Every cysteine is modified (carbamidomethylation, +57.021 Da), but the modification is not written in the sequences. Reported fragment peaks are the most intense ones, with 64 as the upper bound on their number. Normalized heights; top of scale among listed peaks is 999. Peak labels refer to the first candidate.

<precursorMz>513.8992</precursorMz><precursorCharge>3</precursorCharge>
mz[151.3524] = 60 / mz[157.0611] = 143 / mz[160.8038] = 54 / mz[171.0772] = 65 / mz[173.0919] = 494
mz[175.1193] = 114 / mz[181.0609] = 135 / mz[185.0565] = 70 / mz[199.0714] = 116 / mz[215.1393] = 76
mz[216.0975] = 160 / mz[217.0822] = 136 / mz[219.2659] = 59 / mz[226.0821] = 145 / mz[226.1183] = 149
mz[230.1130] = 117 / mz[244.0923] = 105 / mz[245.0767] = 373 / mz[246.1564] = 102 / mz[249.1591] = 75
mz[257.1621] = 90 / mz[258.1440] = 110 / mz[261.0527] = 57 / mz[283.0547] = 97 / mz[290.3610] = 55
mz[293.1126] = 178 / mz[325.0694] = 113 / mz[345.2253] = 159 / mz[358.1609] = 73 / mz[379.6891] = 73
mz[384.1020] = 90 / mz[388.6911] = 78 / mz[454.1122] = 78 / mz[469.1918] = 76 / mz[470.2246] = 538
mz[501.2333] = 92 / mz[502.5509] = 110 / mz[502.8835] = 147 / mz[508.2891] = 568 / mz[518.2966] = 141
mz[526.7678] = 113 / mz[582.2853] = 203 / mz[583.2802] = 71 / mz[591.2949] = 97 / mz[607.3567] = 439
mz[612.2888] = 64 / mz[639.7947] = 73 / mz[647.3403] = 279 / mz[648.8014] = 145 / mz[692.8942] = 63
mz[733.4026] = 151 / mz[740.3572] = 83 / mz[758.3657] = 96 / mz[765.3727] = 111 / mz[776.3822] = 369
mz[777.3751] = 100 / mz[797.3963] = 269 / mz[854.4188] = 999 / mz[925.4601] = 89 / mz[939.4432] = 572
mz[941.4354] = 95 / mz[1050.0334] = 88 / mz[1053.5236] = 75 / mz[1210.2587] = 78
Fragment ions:
ion	m/z
y4	518.2966
y5	647.3403
y6	776.3822
y6²⁺	388.6911
y7	939.4432
y7²⁺	470.2246
y8²⁺	526.7678
y9²⁺	591.2949
y10²⁺	648.8014
b2	244.0923
y2-H2O	257.1621
y2-NH3	258.1440
y6-H2O	758.3657
y6-H2O²⁺	379.6891
y9-H2O²⁺	582.2853
y10-H2O²⁺	639.7947
b2-H2O	226.0821
a2	216.0975
int(DEI)	358.1609
int(EDKQ)	501.2333
Match: NEDEIYEEDKQK
Confidence in the match: confident
Calculated monoisotopic mass: 1538.6736 Da
Bond coverage: 7 of 11
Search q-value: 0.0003
Observed mass: 1538.676 Da
Order not fixed by the main ion series: N1-E2, D9-K12

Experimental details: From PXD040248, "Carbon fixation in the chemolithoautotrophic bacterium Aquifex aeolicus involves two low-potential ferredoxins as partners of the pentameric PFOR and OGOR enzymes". Organism(s): Aquifex aeolicus. Experimental condition: strain: VF5; material: cells; medium: SME mineral medium with H2/CO2 and thiosulfate; time: late exponential phase; extract: soluble fraction. Digestion: trypsin. Acquisition details: instrument Q Exactive, fragmentation HCD.